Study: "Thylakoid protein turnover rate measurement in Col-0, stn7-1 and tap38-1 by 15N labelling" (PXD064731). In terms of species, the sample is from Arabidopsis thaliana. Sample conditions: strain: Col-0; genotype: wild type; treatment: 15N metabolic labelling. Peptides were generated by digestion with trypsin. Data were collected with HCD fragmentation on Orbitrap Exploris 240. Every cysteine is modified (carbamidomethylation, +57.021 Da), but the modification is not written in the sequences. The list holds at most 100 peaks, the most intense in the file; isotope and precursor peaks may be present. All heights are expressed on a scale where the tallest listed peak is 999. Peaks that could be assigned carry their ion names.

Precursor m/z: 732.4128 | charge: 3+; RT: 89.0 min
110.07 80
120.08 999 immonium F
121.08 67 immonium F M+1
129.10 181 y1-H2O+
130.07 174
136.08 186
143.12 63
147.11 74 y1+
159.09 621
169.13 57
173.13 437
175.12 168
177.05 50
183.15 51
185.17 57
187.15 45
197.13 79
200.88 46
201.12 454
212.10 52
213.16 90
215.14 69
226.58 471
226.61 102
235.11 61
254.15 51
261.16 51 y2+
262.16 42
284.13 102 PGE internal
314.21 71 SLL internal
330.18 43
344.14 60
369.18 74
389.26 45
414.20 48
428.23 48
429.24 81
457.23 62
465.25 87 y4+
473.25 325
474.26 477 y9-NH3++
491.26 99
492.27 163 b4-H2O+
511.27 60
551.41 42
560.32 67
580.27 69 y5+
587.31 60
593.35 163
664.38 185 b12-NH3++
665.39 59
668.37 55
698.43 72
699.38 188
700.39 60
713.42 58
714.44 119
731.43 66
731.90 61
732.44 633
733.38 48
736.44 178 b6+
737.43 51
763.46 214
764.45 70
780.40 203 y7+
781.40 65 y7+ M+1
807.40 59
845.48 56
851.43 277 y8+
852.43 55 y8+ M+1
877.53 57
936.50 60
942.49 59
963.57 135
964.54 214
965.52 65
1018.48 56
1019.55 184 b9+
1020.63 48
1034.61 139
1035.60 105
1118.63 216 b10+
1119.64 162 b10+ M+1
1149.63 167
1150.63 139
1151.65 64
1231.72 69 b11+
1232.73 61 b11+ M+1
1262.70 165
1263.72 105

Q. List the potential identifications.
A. KFFSLLPGEVILASLDGFNK 99%

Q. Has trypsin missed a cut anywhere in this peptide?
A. The chain stayed uncut after K1, which makes 1.